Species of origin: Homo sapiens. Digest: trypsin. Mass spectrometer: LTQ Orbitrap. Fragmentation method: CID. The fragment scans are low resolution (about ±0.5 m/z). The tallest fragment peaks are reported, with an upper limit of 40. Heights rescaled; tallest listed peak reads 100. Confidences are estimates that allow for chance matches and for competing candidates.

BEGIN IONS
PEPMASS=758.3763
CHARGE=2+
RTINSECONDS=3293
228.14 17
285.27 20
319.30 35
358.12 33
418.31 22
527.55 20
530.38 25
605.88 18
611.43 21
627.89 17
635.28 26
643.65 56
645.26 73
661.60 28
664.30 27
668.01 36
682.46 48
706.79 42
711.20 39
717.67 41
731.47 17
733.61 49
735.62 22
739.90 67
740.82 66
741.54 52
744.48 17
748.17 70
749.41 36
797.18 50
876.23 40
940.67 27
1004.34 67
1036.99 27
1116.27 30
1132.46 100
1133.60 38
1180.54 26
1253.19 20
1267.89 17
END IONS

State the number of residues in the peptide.
Length: 13 residues.

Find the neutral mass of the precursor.
It is 1514.738 Da, since (m/z − 1.00728) × 2 gives that value.

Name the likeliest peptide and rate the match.
- NLGVQQSQGWVHY: very strong

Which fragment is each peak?
1132.46  y9
645.26  y11^2+
1004.34  y8
876.23  y7
1133.60  y9 13C
668.01  b12^2+
319.30  y2
1180.54  b11-NH3
418.31  y3
285.27  b3
228.14  b2

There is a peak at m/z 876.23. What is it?
Ion y7 is the peak at m/z 876.23: the last 7 residues (SQGWVHY), charge 1+.

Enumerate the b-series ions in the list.
b2, b3 and b12.

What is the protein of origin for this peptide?
Cyclin-dependent kinases regulatory subunit 1 (CKS1B, P61024), residues 45 to 57.

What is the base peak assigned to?
The m/z 1132.46 peak is y9, meaning the last 9 residues (QQSQGWVHY), charge 1+.